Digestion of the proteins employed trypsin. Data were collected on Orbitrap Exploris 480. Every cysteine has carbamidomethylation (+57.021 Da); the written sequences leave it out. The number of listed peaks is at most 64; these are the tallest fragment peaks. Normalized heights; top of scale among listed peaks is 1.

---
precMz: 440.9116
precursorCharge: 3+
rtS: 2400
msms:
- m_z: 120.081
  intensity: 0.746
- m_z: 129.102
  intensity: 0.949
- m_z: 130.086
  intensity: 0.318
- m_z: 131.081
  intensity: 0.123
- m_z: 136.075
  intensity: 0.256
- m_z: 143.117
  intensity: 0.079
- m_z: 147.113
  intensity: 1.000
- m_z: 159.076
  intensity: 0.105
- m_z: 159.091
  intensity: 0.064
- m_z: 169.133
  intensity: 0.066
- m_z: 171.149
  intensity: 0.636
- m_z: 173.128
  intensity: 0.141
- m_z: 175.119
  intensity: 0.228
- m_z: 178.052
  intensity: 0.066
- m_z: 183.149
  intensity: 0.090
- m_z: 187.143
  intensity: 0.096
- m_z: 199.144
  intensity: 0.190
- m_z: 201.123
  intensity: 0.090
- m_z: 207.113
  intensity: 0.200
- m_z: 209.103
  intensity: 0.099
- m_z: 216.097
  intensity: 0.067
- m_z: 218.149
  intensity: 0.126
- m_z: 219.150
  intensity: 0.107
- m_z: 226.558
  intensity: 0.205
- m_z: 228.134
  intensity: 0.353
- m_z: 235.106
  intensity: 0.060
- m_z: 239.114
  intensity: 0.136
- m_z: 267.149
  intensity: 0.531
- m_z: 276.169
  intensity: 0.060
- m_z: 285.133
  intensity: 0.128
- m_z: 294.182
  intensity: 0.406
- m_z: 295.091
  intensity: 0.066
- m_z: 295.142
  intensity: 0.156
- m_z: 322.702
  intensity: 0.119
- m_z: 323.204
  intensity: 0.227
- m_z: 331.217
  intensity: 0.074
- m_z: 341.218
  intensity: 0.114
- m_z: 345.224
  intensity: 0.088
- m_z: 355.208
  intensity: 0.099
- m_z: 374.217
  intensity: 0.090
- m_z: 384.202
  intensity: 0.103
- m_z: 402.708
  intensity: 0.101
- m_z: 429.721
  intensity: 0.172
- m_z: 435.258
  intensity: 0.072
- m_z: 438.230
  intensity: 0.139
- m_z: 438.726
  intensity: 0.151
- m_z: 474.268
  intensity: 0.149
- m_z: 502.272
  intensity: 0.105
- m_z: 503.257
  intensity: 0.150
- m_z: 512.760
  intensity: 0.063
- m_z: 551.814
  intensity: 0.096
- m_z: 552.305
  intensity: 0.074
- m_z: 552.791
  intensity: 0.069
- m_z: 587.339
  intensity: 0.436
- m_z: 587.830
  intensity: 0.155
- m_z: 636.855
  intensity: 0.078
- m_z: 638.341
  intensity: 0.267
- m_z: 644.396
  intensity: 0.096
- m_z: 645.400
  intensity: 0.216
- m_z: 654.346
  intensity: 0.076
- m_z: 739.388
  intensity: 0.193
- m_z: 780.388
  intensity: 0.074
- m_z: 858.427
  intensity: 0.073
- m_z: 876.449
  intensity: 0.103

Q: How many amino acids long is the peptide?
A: Length: 11 residues.

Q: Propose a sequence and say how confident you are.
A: VVVFHTPWHAK (almost certain)

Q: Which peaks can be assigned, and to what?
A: 147.11 is y1, 218.15 is y2, 355.21 is y3, 638.34 is y5, 739.39 is y6, 876.45 is y7, 438.73 is y7(2+), 199.14 is b2, 129.10 is y1-18, 130.09 is y1-17, 201.12 is y2-17, 429.72 is y7-18(2+), 503.26 is y8-18(2+), 552.79 is y9-18(2+), 171.15 is a2, 384.20 is internal-VFH, 120.08 is Imm-F, 159.09 is Imm-W